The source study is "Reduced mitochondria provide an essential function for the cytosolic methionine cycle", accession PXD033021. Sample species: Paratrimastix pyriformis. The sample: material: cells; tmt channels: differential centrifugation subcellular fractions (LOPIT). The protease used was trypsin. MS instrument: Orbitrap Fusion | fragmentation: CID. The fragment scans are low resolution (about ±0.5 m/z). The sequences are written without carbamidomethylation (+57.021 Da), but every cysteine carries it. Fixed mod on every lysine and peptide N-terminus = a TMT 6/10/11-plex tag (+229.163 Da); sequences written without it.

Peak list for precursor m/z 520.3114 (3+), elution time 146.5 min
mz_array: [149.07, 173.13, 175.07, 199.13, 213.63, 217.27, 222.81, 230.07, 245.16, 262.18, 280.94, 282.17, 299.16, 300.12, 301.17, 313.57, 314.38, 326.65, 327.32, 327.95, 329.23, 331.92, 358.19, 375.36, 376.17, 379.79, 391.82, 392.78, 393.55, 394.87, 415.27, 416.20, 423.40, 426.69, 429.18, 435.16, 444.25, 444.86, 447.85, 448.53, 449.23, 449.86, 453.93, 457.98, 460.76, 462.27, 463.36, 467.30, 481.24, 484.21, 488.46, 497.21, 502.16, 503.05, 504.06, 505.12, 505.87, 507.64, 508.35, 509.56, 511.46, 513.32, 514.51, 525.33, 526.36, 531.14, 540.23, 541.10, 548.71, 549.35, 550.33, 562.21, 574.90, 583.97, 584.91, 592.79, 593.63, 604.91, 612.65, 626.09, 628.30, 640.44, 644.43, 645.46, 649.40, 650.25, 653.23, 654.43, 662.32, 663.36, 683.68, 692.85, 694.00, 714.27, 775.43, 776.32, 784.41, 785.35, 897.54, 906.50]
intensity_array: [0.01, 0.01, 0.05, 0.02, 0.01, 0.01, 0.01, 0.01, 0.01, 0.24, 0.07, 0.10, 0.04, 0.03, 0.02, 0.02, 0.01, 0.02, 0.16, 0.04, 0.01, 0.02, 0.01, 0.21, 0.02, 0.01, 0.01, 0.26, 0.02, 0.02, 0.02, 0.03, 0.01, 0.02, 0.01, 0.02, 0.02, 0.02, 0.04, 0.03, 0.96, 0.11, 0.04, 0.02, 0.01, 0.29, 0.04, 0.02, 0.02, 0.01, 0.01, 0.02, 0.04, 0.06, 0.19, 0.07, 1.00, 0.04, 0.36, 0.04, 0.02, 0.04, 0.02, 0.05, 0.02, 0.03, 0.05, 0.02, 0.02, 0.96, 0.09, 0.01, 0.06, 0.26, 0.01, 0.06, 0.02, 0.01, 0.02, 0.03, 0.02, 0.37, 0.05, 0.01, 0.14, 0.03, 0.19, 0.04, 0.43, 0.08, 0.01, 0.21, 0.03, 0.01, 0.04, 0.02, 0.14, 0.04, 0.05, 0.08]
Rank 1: VPVQMILSSLSR (very strong)
Precursor mass error: +0.5 ppm | Share of listed intensity explained: 71% | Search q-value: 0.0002 | Source protein: Narbonolide/10-deoxymethynolide synthase PikA1 (PAPYR_8948, A0ABQ8U9J5) | Organism: Paratrimastix pyriformis | Observed mass: 1557.912 Da
Matched peaks: 175.07 = y_1 | 262.18 = y_2 | 327.32 = b_4²⁺ | 375.36 = y_3 | 376.17 = y_3 isotope | 392.78 = b_5²⁺ | 444.25 = y_4-H2O | 449.23 = b_6²⁺ | 453.93 = y_8²⁺ | 462.27 = y_4 | 463.36 = y_4 isotope | 505.87 = b_7²⁺ | 525.33 = b_3 | 526.36 = b_3 isotope | 549.35 = y_5 | 550.33 = y_5 isotope | 583.97 = b_9-H2O²⁺ | 640.44 = b_10-H2O²⁺ | 649.40 = b_10²⁺ | 662.32 = y_6 | 663.36 = y_6 isotope | 692.85 = b_11²⁺ | 775.43 = y_7 | 776.32 = y_7 isotope | 784.41 = b_5 | 785.35 = b_5 isotope | 897.54 = b_6 | 906.50 = y_8